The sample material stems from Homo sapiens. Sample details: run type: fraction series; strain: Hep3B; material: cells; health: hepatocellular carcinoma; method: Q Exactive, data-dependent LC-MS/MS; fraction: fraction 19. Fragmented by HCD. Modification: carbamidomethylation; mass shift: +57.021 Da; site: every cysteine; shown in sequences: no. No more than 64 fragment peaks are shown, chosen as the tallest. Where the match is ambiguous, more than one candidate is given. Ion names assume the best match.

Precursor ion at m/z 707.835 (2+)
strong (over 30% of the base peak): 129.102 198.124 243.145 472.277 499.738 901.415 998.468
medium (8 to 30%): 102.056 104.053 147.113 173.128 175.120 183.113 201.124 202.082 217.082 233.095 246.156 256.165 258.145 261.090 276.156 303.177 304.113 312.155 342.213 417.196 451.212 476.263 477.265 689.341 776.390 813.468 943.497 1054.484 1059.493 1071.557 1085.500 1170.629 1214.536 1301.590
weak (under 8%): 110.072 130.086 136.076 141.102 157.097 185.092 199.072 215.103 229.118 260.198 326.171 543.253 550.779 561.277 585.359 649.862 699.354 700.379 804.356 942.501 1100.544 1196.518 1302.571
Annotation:
Imm-E 102.056
int. SP-CO 157.097
a2 173.128
y1 175.120
b2-H2O 183.113
int. SP 185.092
int. SE-H2O 199.072
b2 201.124
int. SE 217.082
y2 246.156
int. SES 304.113
b3-H2O 312.155
b4 417.196
y7²⁺ 451.212
y8²⁺ 499.738
y9²⁺ 543.253
y4 561.277
y5 689.341
y6 804.356
y7 901.415
y8 998.468
y9 1085.500
y10-H2O 1196.518
y10 1214.536
y11 1301.590
Assignment: ISESPPDQWEAR, confident
Theoretical neutral mass: 1413.6525 Da
Matched intensity: 46%
Cleavages seen: 10 of 11
Observed mass: 1413.655 Da
Residues whose order the peaks leave open: W9-E10